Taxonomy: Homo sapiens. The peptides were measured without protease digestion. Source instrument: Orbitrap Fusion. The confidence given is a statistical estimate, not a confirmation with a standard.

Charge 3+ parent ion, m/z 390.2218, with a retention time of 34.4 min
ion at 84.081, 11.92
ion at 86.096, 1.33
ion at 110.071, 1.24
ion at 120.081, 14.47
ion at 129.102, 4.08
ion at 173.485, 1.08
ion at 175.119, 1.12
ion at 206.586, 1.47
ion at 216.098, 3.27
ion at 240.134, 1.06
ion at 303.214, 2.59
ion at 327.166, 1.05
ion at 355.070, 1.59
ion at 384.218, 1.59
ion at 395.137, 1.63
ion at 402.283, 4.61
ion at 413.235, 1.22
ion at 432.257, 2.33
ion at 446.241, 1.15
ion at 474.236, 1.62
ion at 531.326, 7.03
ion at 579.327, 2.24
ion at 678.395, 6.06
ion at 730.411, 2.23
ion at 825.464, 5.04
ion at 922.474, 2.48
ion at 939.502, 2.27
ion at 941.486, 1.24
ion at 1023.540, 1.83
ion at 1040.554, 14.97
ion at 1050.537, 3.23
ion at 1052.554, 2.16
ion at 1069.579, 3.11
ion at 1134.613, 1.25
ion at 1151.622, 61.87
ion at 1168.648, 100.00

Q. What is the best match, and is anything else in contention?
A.
1. KTNFFEKRV: almost certain, 99%

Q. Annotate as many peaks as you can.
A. K-NH3 immonium at 84.081, F immonium at 120.081, b3-NH3 at 327.166, parent-H2O³⁺ at 384.218, y3 at 402.283, y6²⁺ at 413.235, b4-NH3 at 474.236, y4 at 531.326, y5 at 678.395, y6 at 825.464, y7-NH3 at 922.474, y7 at 939.502, y8 at 1040.554, parent at 1168.648